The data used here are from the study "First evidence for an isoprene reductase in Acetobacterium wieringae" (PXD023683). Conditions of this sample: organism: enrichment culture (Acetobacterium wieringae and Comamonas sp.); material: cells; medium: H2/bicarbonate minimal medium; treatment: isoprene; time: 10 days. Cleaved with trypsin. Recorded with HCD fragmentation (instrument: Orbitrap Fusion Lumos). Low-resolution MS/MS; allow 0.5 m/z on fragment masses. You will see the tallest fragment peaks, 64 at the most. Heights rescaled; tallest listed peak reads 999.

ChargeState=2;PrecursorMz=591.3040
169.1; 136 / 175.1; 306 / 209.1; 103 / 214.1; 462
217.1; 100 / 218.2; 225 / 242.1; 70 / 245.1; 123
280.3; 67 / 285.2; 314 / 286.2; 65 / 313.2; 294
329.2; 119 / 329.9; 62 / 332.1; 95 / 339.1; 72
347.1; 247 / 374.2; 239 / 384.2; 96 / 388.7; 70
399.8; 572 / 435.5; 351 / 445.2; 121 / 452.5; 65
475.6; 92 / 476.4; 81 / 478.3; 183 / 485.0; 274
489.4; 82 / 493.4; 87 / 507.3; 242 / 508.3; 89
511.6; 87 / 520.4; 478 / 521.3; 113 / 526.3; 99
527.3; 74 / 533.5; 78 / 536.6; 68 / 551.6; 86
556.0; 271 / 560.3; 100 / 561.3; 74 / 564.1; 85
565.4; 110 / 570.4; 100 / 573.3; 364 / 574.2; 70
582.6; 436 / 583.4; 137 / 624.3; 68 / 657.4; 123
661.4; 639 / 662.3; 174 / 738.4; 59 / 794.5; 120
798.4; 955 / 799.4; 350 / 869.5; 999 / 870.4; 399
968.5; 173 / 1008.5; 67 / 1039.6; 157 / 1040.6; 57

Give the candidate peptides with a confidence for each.
AAAVAHANSVDR
Reliability: confident

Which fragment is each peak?
175.1 [y1] | 214.1 [b3] | 285.2 [a4] | 313.2 [b4] | 384.2 [b5] | 399.8 [y7^2+] | 435.5 [y8^2+] | 485.0 [y9^2+] | 520.4 [y10^2+] | 556.0 [y11^2+] | 573.3 [y5-NH3] | 574.2 [y5-NH3 isotope] | 582.6 [precursor-H2O^2+] | 661.4 [y6] | 662.3 [y6 isotope] | 798.4 [y7] | 799.4 [y7 isotope] | 869.5 [y8] | 870.4 [y8 isotope] | 968.5 [y9] | 1039.6 [y10] | 1040.6 [y10 isotope]

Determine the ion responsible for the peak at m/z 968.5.
m/z 968.5 = y9; the last 9 residues (VAHANSVDR), charge 1+.

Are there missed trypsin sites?
There are none.